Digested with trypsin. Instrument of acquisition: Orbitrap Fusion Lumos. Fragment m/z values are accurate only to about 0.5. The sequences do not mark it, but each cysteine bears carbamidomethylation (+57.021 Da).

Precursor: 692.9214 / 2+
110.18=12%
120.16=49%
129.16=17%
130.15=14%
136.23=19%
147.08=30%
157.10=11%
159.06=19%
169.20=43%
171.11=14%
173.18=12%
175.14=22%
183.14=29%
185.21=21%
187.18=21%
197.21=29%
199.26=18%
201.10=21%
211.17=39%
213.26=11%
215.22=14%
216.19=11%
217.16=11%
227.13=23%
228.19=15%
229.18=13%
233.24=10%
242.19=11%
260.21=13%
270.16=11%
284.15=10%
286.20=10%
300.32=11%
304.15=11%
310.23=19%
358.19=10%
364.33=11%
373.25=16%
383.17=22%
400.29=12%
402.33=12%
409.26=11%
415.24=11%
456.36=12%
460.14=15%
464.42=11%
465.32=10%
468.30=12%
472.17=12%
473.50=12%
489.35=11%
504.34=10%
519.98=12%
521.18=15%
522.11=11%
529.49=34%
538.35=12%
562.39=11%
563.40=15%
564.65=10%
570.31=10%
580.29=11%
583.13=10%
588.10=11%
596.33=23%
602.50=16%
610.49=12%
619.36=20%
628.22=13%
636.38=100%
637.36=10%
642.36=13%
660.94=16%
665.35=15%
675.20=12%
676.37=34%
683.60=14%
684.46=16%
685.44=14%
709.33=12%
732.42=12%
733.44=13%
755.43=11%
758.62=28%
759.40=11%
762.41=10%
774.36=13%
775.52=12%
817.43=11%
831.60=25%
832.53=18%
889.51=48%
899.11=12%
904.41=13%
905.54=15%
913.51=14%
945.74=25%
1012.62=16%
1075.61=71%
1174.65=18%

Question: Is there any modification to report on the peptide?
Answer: No, none.

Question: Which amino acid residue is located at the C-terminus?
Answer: Lysine, K.

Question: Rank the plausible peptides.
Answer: IPVWNVFGVLIK
Estimated probability: 0.99

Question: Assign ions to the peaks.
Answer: {"imm(F)": 120.16, "y1": 147.08, "imm(W)": 159.06, "a2": 183.14, "b2": 211.17, "y2-18": 242.19, "y2": 260.21, "b3": 310.23, "y3": 373.25, "a4": 468.30, "y5": 529.49, "y9^2": 538.35, "y11^2": 636.38, "y6": 676.37, "b6": 709.33, "y7": 775.52, "y8": 889.51, "b8": 913.51, "b9": 1012.62, "y9": 1075.61, "y10": 1174.65}

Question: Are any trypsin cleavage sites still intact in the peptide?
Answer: There are none.